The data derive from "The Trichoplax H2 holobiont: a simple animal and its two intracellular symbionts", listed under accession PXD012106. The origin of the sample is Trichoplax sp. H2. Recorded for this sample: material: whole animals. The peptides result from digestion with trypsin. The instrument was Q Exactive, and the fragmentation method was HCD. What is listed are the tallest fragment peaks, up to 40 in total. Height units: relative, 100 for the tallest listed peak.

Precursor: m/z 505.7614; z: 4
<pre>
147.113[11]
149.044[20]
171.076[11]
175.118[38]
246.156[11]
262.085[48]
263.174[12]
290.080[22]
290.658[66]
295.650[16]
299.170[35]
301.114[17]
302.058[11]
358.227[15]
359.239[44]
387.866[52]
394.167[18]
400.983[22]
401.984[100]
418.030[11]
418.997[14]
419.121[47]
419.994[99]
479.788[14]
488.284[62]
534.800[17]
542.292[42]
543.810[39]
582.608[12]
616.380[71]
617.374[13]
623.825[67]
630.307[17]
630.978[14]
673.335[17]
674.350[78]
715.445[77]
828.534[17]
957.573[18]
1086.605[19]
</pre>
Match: IKANDMTC(+57.02)EEIVKEIAR, confident
Modified residues: carbamidomethylation on C8 | Monoisotopic mass: 2019.0129 Da | Mass error: +1.8 ppm | Bond coverage: 12 of 16 | Neutral mass: 2019.016 Da | Order not fixed by the main ion series: I1-D5
Identified fragments:
175.118	y1
246.156	y2
359.239	y3
488.284	y4
616.380	y5
715.445	y6
358.227	y6^2+
828.534	y7
957.573	y8
1086.605	y9
543.810	y9^2+
623.825	y10^2+
674.350	y11^2+
542.292	b5
673.335	b6
534.800	y9-H2O^2+
262.085	TC(+57.02) internal
290.080	C(+57.02)E internal
301.114	AND internal
419.121	C(+57.02)EE internal